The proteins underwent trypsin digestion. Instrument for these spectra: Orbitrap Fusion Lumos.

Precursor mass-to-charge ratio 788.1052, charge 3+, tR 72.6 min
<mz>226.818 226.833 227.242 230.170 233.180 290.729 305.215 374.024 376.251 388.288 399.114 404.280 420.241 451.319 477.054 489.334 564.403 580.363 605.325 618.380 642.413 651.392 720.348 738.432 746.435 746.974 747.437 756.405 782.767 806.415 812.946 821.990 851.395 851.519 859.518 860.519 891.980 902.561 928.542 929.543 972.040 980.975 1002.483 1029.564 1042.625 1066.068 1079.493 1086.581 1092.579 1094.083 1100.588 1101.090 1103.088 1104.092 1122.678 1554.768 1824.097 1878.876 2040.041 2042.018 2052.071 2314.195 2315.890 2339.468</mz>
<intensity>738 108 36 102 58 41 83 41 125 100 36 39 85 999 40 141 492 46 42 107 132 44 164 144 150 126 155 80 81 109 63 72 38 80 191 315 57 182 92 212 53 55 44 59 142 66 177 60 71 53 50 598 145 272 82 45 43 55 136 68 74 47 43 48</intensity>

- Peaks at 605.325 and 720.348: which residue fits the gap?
  The peaks are 115.023 apart, matching aspartate (D) with residue mass 115.027.

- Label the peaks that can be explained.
  451.319 y1, 580.363 y2, 651.392 y3, 738.432 y4, 851.519 y5, 642.413 y6^2, 821.990 y9^2, 972.040 y12^2, 420.241 b1, 605.325 b3, 720.348 b4, 851.395 b5, 1079.493 b7, 756.405 b8^2, 812.946 b9^2, 891.980 b11^2, 305.215 intact tag

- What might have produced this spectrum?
  [+304.2071]-DANDMLDK[+304.2071]LSAEK[+304.2071]
Assignment confidence: 99%

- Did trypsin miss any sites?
  1 left uncut: after K8.